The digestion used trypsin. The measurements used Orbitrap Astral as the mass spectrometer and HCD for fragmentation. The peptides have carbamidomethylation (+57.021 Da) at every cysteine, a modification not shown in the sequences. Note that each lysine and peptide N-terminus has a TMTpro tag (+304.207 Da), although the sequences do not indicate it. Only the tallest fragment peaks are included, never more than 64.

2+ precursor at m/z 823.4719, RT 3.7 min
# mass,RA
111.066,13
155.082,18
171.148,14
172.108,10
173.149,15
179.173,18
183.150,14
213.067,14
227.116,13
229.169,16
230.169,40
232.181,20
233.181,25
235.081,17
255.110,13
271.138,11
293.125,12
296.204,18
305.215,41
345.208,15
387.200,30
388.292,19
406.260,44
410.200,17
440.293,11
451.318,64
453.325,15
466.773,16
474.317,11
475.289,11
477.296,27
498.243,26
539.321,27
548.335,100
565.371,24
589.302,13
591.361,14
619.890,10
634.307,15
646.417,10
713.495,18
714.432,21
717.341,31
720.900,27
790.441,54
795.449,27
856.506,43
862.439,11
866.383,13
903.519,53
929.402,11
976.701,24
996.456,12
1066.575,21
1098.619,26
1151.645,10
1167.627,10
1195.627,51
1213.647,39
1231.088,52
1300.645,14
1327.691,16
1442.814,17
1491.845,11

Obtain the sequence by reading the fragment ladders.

The 2+ precursor ion, m/z 823.4719, has neutral mass 1644.929 Da.

y ions in order from the C-terminus, measured from water plus a proton (19.018):
y1 451.318: +432.300 = K(+304.21)
y(n) 856.506: +405.188 = an unresolved gap
y(n) 1098.619: +242.113 = a gap that may be E + L/I, or N + Q (this step gives no order)
From: last y ion; to: whole peptide (MH+); difference: 547.32 = a gap that may be G + W, after taking off the terminal +304.21 (this step gives no order)

From a start of one proton (1.007), the b ions read from the N-terminal end:
b1 406.260: +405.253 = T with the terminal +304.21
b2 477.296: +71.036 = A
b3 548.335: +71.039 = A
b5 790.441: +242.106 = a gap that may be N + Q (this step gives no order)
b6 903.519: +113.078 = L/I
b7 1066.575: +163.056 = Y
b8 1195.627: +129.052 = E
MH+ minus water minus the last b ion: 432.30 = K(+304.21)

Result: TAA(242.106 Da)LYEK, incomplete where a mass is shown. Mass does not tell L from I, so L stands for either.

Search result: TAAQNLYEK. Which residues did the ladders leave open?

242.106 Da is QN, whose residues add up to 242.102.
Whole peptide: calculated 1644.933 Da, measured 1644.929.

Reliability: 98%
Peak labels:
271.138	int. AAQ
305.215	whole tag
406.260	b1
451.318	y1
477.296	b2
548.335	b3
790.441	b5
856.506	y4
903.519	b6
1066.575	b7
1098.619	y6
1151.645	y7-18
1167.627	a8
1195.627	b8